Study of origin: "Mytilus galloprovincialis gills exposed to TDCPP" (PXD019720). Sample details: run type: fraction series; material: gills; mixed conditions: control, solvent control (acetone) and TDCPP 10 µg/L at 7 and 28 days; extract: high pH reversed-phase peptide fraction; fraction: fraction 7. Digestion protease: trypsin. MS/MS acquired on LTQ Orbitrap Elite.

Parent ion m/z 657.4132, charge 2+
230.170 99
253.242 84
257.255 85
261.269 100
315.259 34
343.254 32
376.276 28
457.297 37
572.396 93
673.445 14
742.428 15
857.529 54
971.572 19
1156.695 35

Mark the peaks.
cleaved tag	230.170
a1	315.259
b1	343.254
y1	376.276
b2	457.297
y3	572.396
y4	673.445
b5	742.428
y6	857.529
y7	971.572

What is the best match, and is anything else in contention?
1. [TMT6plex]-INPSTPVK[TMT6plex] 0.99

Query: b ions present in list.
b1, b2 and b5.

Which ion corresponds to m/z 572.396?
The ion y3 accounts for m/z 572.396: the last 3 residues (PVK), charge 1+.

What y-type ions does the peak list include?
y1, y3, y4, y6 and y7.

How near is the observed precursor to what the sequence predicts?
Theoretical m/z = 657.4133, thus error = -0.1 ppm.